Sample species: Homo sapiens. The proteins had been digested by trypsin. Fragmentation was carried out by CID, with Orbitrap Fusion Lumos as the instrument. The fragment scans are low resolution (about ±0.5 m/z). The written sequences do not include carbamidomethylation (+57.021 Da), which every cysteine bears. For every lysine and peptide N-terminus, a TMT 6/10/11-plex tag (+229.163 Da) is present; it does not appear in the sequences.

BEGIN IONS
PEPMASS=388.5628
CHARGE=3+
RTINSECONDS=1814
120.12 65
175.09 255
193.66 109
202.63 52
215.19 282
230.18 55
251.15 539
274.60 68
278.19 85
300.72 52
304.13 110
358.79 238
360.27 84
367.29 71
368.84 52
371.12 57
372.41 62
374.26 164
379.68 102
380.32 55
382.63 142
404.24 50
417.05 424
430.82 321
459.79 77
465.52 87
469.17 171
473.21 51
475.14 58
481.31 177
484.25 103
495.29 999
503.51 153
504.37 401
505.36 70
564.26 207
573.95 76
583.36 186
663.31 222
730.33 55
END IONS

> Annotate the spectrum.
  495.29 b6++
  251.15 b2++
  417.05 y3
  430.82 b5++
  175.09 y1
  663.31 y5
  564.26 y4
  583.36 b3-NH3
  374.26 b4++
  382.63 prec-H2O+++
  304.13 y2
  193.66 b1++
  484.25 b2-NH3
  120.12 imm. F
  730.33 b4-NH3
  300.72 b3++
  473.21 a2

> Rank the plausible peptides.
RDVFLER
Certainty: confident, 99%
Lower-ranked matches: none found